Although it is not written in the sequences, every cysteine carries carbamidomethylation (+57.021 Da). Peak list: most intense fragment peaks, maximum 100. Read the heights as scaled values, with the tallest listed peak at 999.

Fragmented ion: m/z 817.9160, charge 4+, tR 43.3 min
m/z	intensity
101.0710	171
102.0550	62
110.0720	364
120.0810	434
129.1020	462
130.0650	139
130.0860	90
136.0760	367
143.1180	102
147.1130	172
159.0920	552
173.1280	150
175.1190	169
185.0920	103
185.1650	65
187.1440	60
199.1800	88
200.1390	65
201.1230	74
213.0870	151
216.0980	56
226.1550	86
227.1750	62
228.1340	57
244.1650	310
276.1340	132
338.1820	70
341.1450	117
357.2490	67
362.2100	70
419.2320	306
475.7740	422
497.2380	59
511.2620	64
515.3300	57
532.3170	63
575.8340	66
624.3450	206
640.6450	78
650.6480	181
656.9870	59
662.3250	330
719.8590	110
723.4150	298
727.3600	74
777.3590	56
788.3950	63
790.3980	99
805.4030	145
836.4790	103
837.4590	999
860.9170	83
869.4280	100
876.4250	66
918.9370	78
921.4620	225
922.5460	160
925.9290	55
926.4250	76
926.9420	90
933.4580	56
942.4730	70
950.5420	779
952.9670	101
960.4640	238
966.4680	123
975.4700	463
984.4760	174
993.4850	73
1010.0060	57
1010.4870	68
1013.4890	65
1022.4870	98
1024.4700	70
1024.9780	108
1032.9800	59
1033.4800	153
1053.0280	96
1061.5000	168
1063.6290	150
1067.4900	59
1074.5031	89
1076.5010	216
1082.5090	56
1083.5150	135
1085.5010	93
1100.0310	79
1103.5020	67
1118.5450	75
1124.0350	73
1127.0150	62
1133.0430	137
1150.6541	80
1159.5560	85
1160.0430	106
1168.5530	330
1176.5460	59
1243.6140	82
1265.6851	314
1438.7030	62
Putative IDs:
#1 RPQELVNLLSDPDQGVEVTGHFETAK(+162.05)AR, 0.30
Observed mass: 3267.635 Da
Identified fragments: 101.0710 imm Q | 102.0550 imm E | 110.0720 imm H | 120.0810 imm F | 175.1190 y1 | 341.1450 int PDQ | 362.2100 b6++ | 419.2320 b7++ | 475.7740 b8++ | 497.2380 int PDQGV | 511.2620 b4 | 532.3170 b9++ | 575.8340 b10++ | 624.3450 b5 | 723.4150 b6 | 837.4590 b7 | 922.5460 a8 | 950.5420 b8 | 993.4850 y17-H2O++ | 1063.6290 b9 | 1150.6541 b10 | 1265.6851 b11

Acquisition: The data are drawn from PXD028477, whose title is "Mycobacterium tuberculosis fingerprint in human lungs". Species in the dataset: Homo sapiens and Mycobacterium tuberculosis H37Rv. Sample details: material: exhaled breath condensate; extract: total protein, trypsin digest. Enzyme used for proteolysis: trypsin. Instrument for these spectra: Q Exactive HF-X.